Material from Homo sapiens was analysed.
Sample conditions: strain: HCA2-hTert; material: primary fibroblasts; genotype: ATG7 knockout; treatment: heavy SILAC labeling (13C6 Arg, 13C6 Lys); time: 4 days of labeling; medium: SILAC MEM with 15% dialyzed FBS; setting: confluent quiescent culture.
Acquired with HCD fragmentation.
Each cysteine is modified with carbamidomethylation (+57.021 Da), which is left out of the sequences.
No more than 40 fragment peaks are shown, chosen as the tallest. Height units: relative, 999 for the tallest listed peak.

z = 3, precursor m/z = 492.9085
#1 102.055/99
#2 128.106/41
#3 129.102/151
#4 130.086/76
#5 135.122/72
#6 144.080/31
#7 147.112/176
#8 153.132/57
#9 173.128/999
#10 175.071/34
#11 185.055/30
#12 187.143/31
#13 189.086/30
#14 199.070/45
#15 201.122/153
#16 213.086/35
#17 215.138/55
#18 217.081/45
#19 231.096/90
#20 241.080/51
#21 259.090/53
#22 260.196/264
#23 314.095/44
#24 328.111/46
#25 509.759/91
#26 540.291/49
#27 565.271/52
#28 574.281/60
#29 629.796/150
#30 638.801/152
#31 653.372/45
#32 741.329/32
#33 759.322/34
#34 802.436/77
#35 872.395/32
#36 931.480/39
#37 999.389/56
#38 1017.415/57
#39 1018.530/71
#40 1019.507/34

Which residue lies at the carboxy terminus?
That is lysine (K).

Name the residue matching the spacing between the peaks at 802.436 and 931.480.
Measured gap 129.044 versus residue mass 129.043: a match to glutamate (E).

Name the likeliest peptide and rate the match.
SLEESEGNKQDLK
ID confidence: 99%

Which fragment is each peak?
147.112 is y1, 260.196 is y2, 802.436 is y7, 931.480 is y8, 509.759 is y9++, 574.281 is y10++, 638.801 is y11++, 201.122 is b2, 129.102 is y1-H2O, 130.086 is y1-NH3, 565.271 is y10-H2O++, 629.796 is y11-H2O++, 173.128 is a2, 189.086 is int ES-CO, 199.070 is int ES-H2O, 217.081 is int ES, 231.096 is int EE-CO, 241.080 is int EE-H2O, 259.090 is int EE, 102.055 is immonium E

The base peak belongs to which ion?
The peak at m/z 173.128 is a2: the first 2 residues (SL), charge 1+, minus CO.

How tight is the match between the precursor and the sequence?
The error is -4.5 ppm, given a calculated m/z of 492.9107.

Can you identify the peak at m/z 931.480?
m/z 931.480, ion y8, the last 8 residues (EGNKQDLK), charge 1+.

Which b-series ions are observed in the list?
b2.